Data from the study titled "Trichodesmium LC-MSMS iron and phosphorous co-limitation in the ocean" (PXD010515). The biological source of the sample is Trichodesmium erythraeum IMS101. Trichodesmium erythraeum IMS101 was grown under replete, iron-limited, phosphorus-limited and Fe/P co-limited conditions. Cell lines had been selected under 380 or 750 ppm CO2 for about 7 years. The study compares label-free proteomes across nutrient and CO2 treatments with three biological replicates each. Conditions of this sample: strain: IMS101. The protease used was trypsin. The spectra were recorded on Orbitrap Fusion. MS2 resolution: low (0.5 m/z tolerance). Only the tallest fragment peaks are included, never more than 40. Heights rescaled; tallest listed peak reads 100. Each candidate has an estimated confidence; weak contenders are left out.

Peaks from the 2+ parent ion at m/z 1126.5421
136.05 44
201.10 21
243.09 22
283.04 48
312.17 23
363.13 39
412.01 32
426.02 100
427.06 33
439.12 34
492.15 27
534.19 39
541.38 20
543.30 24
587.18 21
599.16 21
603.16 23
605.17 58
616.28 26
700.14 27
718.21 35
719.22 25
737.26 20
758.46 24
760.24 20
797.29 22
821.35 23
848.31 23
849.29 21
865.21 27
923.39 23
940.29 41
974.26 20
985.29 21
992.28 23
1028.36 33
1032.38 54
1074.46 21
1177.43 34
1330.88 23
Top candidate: YFDISNNEIQYFLLESEK
Certainty: probable
Modifications: none | Calculated mass: 2251.0685 Da | Intensity explained: 36% | Bond coverage: 7 of 17 | Protein's organism: Trichodesmium erythraeum | Observed mass: 2251.070 Da | Residues whose order the peaks leave open: Y1-D3, I4-Q10, S16-K18
Peak annotations:
426.02,b3
605.17,y5
283.04,a2
363.13,y3
718.21,y6
427.06,b3 iso1
1028.36,y8
492.15,y4
865.21,y7
848.31,y7-NH3 or y14-H2O++
587.18,y5-H2O